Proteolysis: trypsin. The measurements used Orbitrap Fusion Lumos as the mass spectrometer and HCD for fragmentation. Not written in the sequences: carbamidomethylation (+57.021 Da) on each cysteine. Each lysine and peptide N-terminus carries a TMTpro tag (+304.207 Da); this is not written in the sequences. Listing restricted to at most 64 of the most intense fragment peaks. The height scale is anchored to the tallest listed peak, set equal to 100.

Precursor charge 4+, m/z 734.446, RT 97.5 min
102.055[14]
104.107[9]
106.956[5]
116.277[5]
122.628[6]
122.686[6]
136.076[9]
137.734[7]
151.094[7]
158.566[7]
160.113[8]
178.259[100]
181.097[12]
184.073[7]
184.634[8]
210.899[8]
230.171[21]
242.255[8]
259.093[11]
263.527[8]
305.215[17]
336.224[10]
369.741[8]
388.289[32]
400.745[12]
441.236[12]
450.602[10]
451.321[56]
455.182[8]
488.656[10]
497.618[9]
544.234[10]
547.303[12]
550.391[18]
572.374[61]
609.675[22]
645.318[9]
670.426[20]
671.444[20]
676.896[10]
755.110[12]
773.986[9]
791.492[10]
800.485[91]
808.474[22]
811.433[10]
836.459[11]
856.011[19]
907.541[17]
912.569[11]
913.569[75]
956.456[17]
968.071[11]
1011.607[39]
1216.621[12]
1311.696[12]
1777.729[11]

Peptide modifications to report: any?
None.

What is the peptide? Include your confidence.
* PGIVELPTLEELKVEEVK, 0.99

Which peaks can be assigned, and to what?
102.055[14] E immonium
104.107[9] ?
106.956[5] ?
116.277[5] ?
122.628[6] ?
122.686[6] ?
136.076[9] ?
137.734[7] ?
151.094[7] ?
158.566[7] ?
160.113[8] ?
178.259[100] ?
181.097[12] ?
184.073[7] ?
184.634[8] ?
210.899[8] ?
230.171[21] ?
242.255[8] ?
259.093[11] internal EE
263.527[8] ?
305.215[17] tag ion
336.224[10] ?
369.741[8] ?
388.289[32] ?
400.745[12] ?
441.236[12] internal ELPT
450.602[10] ?
451.321[56] y1
455.182[8] ?
488.656[10] ?
497.618[9] ?
544.234[10] ?
547.303[12] ?
550.391[18] y2
572.374[61] b3
609.675[22] ?
645.318[9] ?
670.426[20] y6++
671.444[20] b4
676.896[10] ?
755.110[12] ?
773.986[9] ?
791.492[10] y8++
800.485[91] b5
808.474[22] y4
811.433[10] ?
836.459[11] ?
856.011[19] y9++
907.541[17] y5
912.569[11] ?
913.569[75] b6
956.456[17] ?
968.071[11] ?
1011.607[39] y12++
1216.621[12] ?
1311.696[12] ?
1777.729[11] ?

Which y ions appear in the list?
y1, y2, y4, y5, y6, y8, y9 and y12.

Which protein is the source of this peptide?
NADH dehydrogenase [ubiquinone] 1 alpha subcomplex subunit 8 (Ndufa8, Q9DCJ5), residues 2 to 19.